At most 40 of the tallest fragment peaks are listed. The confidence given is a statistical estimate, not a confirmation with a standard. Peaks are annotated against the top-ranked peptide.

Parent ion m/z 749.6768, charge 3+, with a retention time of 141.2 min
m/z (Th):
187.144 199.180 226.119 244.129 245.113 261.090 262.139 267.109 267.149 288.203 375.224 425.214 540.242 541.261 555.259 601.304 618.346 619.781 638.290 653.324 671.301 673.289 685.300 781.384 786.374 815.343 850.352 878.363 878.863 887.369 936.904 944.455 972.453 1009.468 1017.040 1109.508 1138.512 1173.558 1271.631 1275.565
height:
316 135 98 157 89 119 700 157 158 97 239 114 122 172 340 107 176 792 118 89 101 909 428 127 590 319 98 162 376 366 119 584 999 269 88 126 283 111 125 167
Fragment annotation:
* 262.14 = y2
* 375.22 = y3
* 618.35 = y6
* 1009.47 = y9
* 1138.51 = y10
* 1275.57 = y11
* 638.29 = y11++
* 673.29 = b6
* 786.37 = b7
* 972.45 = b8
* 1109.51 = b9
* 555.26 = b9++
* 619.78 = b10++
* 685.30 = b11++
* 815.34 = b13++
* 887.37 = b15++
* 936.90 = b16++
* 244.13 = y2-H2O
* 245.11 = y2-NH3
* 850.35 = b14-NH3++
* 878.36 = b15-H2O++
* 878.86 = b15-NH3++
* 944.46 = a8
* 261.09 = internal EM
* 267.11 = internal HE
Peptide: TREGNDLWHEMMESGVIDK
Estimated probability: 0.99
Alternative assignments: n/a
Formula: C94H147N27O33S2
Mass error: -0.5 ppm
Species: Chlorobaculum tepidum
Observed mass: 2246.009 Da
Order taken from the database: T1-D6, M12-E13, S14-G15, D18-K19

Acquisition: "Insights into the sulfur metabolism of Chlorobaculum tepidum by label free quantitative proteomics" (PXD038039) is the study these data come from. The biological material was derived from Chlorobaculum tepidum TLS. Proteolysis was carried out with trypsin. The fragmentation method was HCD.